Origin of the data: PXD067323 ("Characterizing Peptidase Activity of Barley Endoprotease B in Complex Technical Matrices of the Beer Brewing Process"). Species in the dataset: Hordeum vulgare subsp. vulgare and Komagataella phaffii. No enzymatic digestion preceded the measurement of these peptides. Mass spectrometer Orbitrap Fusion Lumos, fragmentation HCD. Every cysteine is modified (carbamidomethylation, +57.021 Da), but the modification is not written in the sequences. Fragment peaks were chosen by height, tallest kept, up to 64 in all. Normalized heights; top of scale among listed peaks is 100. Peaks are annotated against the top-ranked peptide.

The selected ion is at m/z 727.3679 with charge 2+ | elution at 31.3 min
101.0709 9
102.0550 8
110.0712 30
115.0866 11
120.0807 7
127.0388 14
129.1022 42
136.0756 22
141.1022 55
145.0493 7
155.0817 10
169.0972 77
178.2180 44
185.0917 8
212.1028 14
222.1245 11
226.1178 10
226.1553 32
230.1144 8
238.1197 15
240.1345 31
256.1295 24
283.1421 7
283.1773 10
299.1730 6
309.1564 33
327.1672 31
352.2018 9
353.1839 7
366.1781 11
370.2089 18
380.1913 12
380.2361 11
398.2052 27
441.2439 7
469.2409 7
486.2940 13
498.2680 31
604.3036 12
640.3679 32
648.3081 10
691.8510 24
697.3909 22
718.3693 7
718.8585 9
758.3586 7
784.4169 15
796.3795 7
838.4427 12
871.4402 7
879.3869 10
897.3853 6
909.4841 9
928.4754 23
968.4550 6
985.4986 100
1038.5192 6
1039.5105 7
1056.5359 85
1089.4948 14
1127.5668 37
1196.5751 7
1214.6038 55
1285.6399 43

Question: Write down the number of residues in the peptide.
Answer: 17 residues long.

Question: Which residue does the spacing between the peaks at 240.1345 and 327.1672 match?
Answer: Delta = 87.0327; match: serine (S) (residue mass 87.0320).

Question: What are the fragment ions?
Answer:
486.29,y4
640.37,y6 +PG
697.39,y7 +G
784.42,y8 +S
928.48,y10 +GS
985.50,y11 +G
1056.54,y12 +A
1127.57,y13 +A
1214.60,y14 +S
1285.64,y15 +A
691.85,y16^2+ +P
169.10,b2 +AP
240.13,b3 +A
327.17,b4 +S
398.21,b5 +A
469.24,b6 +A
968.46,b13
1038.52,y12-18
1039.51,y12-17
222.12,b3-18
309.16,b4-18
380.19,b5-18
141.10,a2
299.17,a4
370.21,a5
441.24,a6
718.37,prec-18^2+
718.86,prec-17^2+
155.08,internal GP
212.10,internal GPG
226.16,internal PK
230.11,internal ASA
238.12,internal PAS-18
256.13,internal PAS
283.18,internal GPK
102.06,imm(E)

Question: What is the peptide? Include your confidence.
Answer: {"APASAAGGSSGPGPKIE": 0.99}